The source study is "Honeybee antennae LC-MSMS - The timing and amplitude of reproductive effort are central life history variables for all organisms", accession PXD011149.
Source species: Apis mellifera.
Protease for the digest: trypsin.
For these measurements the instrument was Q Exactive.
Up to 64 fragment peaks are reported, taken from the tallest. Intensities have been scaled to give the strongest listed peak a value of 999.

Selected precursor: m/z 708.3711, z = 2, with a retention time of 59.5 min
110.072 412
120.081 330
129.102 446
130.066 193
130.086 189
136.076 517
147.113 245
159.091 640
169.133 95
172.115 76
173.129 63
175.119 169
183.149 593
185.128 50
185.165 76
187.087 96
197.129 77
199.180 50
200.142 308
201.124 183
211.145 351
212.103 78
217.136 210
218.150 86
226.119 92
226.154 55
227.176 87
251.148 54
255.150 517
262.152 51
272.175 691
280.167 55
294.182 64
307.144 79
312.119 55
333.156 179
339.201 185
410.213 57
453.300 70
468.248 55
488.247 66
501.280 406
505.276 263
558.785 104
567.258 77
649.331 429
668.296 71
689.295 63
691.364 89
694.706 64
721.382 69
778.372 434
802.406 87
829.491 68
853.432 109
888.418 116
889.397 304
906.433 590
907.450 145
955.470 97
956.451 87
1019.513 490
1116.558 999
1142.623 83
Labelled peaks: 1116.558 = y10; 272.175 = a2; 159.091 = imm W; 183.149 = internal LP-CO; 906.433 = y8; 1019.513 = y9; 129.102 = y1-H2O; 778.372 = y7; 649.331 = y6; 211.145 = internal LP; 889.397 = y8-NH3; 147.113 = y1; 130.086 = y1-NH3; 339.201 = internal PLQ; 201.124 = y2-NH3; 888.418 = y8-H2O; 558.785 = y10++; 218.150 = y2; 185.128 = internal IA
Best hit: WLPLQEAC[Carbamidomethyl]SIAK - confident, 99%
PTMs: carbamidomethylation on C8 | Calculated monoisotopic mass: 1414.7279 Da | Cleavages seen: 7 of 11 | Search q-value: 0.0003 | Protein match: Bis(5'-nucleosyl)-tetraphosphatase [asymmetrical] (LOC724681, A0A7M7FY19) | Position in protein: 111-122 | Observed mass: 1414.728 Da | Order taken from the database: W1-L2, A7-I10